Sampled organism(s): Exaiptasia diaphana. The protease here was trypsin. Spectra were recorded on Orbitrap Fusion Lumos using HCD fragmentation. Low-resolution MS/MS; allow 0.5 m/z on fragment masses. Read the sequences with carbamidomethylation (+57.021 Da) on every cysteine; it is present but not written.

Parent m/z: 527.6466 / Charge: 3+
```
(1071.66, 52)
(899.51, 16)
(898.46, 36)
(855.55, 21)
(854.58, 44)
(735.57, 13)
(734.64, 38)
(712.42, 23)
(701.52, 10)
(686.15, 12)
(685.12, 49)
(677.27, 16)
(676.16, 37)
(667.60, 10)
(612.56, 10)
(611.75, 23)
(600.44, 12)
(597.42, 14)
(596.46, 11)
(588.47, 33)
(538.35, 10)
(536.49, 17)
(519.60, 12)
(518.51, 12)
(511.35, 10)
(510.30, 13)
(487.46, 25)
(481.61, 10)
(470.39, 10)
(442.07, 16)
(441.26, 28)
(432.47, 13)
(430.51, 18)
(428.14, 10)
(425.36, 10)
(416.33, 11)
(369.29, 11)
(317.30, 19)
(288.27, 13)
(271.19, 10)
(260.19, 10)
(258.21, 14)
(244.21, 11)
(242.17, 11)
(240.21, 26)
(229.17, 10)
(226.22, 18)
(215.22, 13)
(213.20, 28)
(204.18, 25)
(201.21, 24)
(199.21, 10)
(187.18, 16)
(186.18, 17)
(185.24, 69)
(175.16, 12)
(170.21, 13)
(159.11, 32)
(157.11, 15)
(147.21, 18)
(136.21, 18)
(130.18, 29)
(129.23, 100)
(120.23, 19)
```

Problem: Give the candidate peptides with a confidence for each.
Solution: IVEQEKPDIVLLGK
Estimated confidence: 99%

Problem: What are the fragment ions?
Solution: {"y1": 147.21, "y2": 204.18, "y3": 317.30, "y3^2": 159.11, "y8": 854.58, "y8^2": 428.14, "y12^2": 685.12, "y13^2": 734.64, "b2": 213.20, "y1-18": 129.23, "y12-18^2": 676.16, "a2": 185.24, "b4 or b8^2": 470.39, "y8 iso1": 855.55}

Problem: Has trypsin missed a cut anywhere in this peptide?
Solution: Zero missed sites.